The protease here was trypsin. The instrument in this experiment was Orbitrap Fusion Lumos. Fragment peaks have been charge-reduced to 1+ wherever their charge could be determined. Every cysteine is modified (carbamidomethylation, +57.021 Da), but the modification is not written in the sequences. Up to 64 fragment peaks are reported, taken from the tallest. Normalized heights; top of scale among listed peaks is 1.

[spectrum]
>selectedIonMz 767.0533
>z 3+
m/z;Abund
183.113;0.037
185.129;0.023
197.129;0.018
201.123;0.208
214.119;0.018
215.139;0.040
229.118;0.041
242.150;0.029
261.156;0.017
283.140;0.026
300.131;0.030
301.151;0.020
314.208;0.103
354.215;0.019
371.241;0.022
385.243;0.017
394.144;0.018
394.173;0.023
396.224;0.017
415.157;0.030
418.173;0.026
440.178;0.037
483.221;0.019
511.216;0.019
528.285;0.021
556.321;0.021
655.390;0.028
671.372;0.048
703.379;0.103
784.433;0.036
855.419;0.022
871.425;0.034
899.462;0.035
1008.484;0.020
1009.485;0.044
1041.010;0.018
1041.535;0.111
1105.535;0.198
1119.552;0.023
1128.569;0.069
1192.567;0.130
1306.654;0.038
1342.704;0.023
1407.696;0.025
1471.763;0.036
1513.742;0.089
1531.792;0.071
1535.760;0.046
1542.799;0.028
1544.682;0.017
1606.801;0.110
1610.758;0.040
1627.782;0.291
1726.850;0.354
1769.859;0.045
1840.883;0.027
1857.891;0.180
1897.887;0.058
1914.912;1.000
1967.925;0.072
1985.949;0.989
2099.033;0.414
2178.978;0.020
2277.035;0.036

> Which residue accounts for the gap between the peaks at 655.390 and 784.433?
That is a gap of 129.043, so it matches glutamate (E) (residue mass 129.043).

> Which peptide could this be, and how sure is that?
SLLAGMVNSQNERDEVANPVR
Certainty: 99%

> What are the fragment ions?
1914.912 is y17 | 1985.949 is y18 | 2099.033 is y19 | 1726.850 is y15 | 1627.782 is y14 | 201.123 is b2 | 1857.891 is y16 | 314.208 is b3 | 1513.742 is y13 | 1967.925 is y18-18 | 1897.887 is y17-17 | 229.118 is int EV | 1610.758 is y14-17 | 183.113 is b2-18 | 784.433 is y7 | 899.462 is y8 | 242.150 is int LAG | 655.390 is y6 | 283.140 is int ANP | 185.129 is int LA | 371.241 is y3 | 855.419 is y15-17^2 | 528.285 is y9^2 | 556.321 is y5 | 301.151 is int VNS | 354.215 is y3-17 | 197.129 is int PV | 1041.010 is y19-18^2 | 214.119 is int VN | 385.243 is b4

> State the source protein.
Pentafunctional AROM polypeptide (ARO1, P08566), residues 827 to 847.

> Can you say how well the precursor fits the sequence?
m/z (calc) = 767.0535; error = -0.2 ppm.

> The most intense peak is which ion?
m/z 1914.912 is y17: the last 17 residues (GMVNSQNERDEVANPVR), charge 1+.

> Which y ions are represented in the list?
y3, y5, y6, y7, y8, y9, y13, y14, y15, y16, y17, y18 and y19.